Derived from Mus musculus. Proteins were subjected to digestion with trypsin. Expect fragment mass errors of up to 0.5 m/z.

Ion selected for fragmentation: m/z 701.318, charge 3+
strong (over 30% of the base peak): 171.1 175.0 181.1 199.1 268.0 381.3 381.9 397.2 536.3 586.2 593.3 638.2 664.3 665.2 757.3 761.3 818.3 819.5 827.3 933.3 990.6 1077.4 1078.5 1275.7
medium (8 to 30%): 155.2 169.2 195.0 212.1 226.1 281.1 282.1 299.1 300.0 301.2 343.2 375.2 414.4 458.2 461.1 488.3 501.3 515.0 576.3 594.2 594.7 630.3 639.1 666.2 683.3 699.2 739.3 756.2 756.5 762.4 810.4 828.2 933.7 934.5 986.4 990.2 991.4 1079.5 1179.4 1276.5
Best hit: NPSDN[Deamidated]GIGAPTSGDGPAGPYTR
Reliability: probable, 90%
Alternatives: none
Mods: deamidation on N5
Explained intensity: 55%
Bond coverage: 15 of 21
Source protein: Acidic mammalian chitinase (Chia, Q91XA9)
Species: Mus musculus
Marked peaks:
175.0: y1
195.0: b2-NH3
212.1: b2
281.1: b3-H2O
299.1: b3
381.3: y7++
536.3: y4
576.3: y5-NH3 or b13-H2O++
586.2: b6
593.3: y5
594.2: y5 isotope
638.2: y13++
664.3: y6
699.2: b7
739.3: b8-NH3
756.2: b8
761.3: y7
762.4: y7 isotope
818.3: y8
819.5: y8 isotope
827.3: b9
828.2: b9 isotope
933.3: y9
990.6: y10
991.4: y10 isotope
1077.4: y11
1275.7: y13
1276.5: y13 isotope